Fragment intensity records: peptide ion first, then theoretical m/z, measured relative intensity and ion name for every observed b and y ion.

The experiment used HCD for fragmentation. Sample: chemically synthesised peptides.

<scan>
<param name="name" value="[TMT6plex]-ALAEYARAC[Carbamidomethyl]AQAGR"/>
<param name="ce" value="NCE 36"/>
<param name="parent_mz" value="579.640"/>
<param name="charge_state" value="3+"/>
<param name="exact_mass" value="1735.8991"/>
<x>614.371 562.275 733.341 717.872 662.304 175.119 718.857 781.901 485.328 777.434 301.207 414.291 502.273 502.790 653.842 753.390 618.324 848.472 303.178 431.236 232.140 445.225 480.743 538.309 626.796 331.656 216.122 367.174</x>
<int>100 74 58 56 52 47 42 42 33 32 25 24 24 24 24 24 18 14 12 12 6 6 5 5 5 3 1 1</int>
<ion>"b4" "y10^2" "y7" "b11^2" "y6" "y1" "y13^2" "b13^2" "b3" "b5" "b1" "b2" "y5" "b7^2" "b10^2" "b12^2" "b9^2" "b6" "y3" "y4" "y2" "y8^2" "y9^2" "b8^2" "y11^2" "y6^2" "y4^2" "y7^2"</ion>
</scan>

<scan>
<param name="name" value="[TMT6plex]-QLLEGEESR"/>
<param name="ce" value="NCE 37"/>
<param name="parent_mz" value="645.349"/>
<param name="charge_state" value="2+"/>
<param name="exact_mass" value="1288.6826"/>
<x>262.151 358.229 471.313 577.258 175.119 584.397 713.440 899.504 932.468 391.194 1028.546 819.384 770.461 706.300 1115.578 520.236</x>
<int>100 66 46 44 38 37 35 31 29 24 24 20 19 14 10 2</int>
<ion>"y2" "b1" "b2" "y5" "y1" "b3" "b4" "b6" "y8" "y3" "b7" "y7" "b5" "y6" "b8" "y4"</ion>
</scan>

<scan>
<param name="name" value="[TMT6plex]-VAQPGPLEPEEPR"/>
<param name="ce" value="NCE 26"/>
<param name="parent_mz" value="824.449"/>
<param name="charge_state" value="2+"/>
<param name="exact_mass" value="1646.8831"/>
<x>528.334 1120.563 272.172 627.310 1021.588 1376.726 329.239 1319.659 400.276 401.214 1247.683 1248.622 1023.511 682.409 892.545 966.489 560.785 756.352 175.119 624.815</x>
<int>100 82 71 66 49 44 35 25 24 17 12 11 7 6 6 6 5 3 2 2</int>
<ion>"b3" "y10" "y2" "y5" "b8" "b11" "b1" "y12" "b2" "y3" "b10" "y11" "y9" "b5" "b7" "y8" "y10^2" "y6" "y1" "y11^2"</ion>
</scan>

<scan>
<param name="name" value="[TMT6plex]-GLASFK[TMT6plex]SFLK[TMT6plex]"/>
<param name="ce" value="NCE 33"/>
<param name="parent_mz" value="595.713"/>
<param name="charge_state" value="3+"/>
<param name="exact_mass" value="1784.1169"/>
<x>376.276 531.839 489.360 705.431 693.431 648.889 575.355 723.460 400.276 657.913 636.428 287.192 614.397 749.974 540.863 558.345 471.313</x>
<int>100 62 58 56 53 47 45 40 29 28 27 22 22 20 19 19 13</int>
<ion>"y1" "b6^2" "y2" "b9^2" "y8^2" "b8^2" "b7^2" "y4" "b2" "y7^2" "y3" "b1" "y6^2" "y9^2" "y5^2" "b4" "b3"</ion>
</scan>

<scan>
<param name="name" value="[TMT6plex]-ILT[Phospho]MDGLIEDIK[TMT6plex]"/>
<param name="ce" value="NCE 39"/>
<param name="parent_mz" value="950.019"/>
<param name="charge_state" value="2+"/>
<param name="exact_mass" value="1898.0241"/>
<x>343.254 376.276 489.360 456.338 604.387 1016.619 733.429 846.513 1131.646 1262.686</x>
<int>100 73 61 32 14 11 10 7 3 2</int>
<ion>"b1" "y1" "y2" "b2" "y3" "y7" "y4" "y5" "y8" "y9"</ion>
</scan>

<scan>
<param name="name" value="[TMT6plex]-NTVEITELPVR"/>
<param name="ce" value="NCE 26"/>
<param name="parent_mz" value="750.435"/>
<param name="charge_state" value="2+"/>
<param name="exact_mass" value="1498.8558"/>
<x>484.324 175.119 673.372 344.213 445.261 371.240 544.329 714.414 613.367 274.187</x>
<int>100 56 53 35 29 26 25 18 6 1</int>
<ion>"y4" "y1" "b4" "b1" "b2" "y3" "b3" "y6" "y5" "y2"</ion>
</scan>

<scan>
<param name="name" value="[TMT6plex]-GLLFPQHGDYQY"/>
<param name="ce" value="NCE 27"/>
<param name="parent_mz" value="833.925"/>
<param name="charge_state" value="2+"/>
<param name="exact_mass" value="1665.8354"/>
<x>743.388 660.428 597.827 679.359 885.540 1007.422 782.310 513.360 1022.598 511.803 540.314 1154.490 1194.647 400.276 1357.710 310.140 473.203 757.481 287.192 645.251 1079.620 1267.574 910.369</x>
<int>100 66 60 57 44 32 26 20 19 12 12 9 8 6 5 3 3 3 2 2 2 2 1</int>
<ion>"b11^2" "b4" "b9^2" "b10^2" "b6" "y8" "y6" "b3" "b7" "b7^2" "b8^2" "y9" "b9" "b2" "b10" "y2" "y3" "b5" "b1" "y5" "b8" "y10" "y7"</ion>
</scan>

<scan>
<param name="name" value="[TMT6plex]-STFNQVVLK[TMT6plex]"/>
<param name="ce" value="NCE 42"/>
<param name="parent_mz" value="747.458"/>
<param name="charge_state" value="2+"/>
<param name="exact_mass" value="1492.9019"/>
<x>376.276 807.420 489.360 418.250 317.202 588.428 679.361 906.488 565.318 687.497 1005.557 815.555 929.598 1118.641 1076.667 1177.714</x>
<int>100 80 60 55 50 49 45 42 30 19 18 7 6 5 3 2</int>
<ion>"y1" "b5" "y2" "b2" "b1" "y3" "b4" "b6" "b3" "y4" "b7" "y5" "y6" "b8" "y7" "y8"</ion>
</scan>

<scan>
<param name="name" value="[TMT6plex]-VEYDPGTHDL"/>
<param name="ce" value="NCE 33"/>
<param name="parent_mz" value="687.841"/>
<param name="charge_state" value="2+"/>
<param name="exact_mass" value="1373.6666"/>
<x>736.371 639.310 384.188 622.293 991.493 890.446 329.239 458.281 564.780 485.235 542.257</x>
<int>100 49 18 15 12 6 5 5 4 3 2</int>
<ion>"b4" "y6" "y3" "b9^2" "b7" "b6" "b1" "b2" "b8^2" "y4" "y5"</ion>
</scan>

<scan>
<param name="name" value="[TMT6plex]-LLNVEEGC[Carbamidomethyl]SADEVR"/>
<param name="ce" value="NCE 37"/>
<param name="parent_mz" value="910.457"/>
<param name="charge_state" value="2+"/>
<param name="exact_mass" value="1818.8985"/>
<x>343.254 403.230 274.187 570.381 175.119 456.338 893.378 798.492 669.450 1477.659 927.535 1022.421 1364.575 1151.463 1250.532 984.556 1417.683 676.326 518.257 589.294 1144.587 1645.794 1546.726 836.357 1231.619 1302.656</x>
<int>100 81 74 71 62 47 40 39 33 29 24 24 24 22 16 14 14 10 9 8 8 8 7 5 5 3</int>
<ion>"b1" "y3" "y2" "b3" "y1" "b2" "y8" "b5" "b4" "y13" "b6" "y9" "y12" "y10" "y11" "b7" "b11" "y6" "y4" "y5" "b8" "b13" "b12" "y7" "b9" "b10"</ion>
</scan>

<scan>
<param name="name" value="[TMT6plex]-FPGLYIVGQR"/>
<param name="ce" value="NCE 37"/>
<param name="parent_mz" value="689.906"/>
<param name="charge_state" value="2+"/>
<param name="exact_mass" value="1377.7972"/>
<x>1002.573 377.239 807.460 175.119 644.397 920.544 905.520 572.352 735.415 360.199 459.267 531.313 1019.613 1204.693 848.499 1076.634 474.291</x>
<int>100 53 27 21 17 15 10 9 8 6 6 5 4 4 3 2 1</int>
<ion>"y9" "b1" "b5" "y1" "b4" "b6" "y8" "y5" "y6" "y3" "y4" "b3" "b7" "b9" "y7" "b8" "b2"</ion>
</scan>

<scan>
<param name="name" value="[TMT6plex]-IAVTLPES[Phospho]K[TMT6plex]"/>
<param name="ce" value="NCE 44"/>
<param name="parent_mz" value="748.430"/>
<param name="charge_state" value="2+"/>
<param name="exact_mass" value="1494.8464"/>
<x>414.291 343.254 614.407 513.360 376.276 727.492</x>
<int>100 88 59 58 39 13</int>
<ion>"b2" "b1" "b4" "b3" "y1" "b5"</ion>
</scan>

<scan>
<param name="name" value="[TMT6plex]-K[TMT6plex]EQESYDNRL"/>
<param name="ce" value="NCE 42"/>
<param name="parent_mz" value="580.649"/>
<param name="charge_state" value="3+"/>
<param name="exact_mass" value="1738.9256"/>
<x>402.246 669.851 530.806 487.290 358.739 422.768 726.872 612.337 767.368 294.218 1024.469 132.102 680.336 1153.512 288.203 587.428 896.411 973.572</x>
<int>100 83 31 26 23 19 18 11 11 8 5 4 4 4 3 3 3 1</int>
<ion>"y3" "b7^2" "b5^2" "b4^2" "b2^2" "b3^2" "b8^2" "b6^2" "y6" "b1^2" "y8" "y1" "y5" "y9" "y2" "b1" "y7" "b4"</ion>
</scan>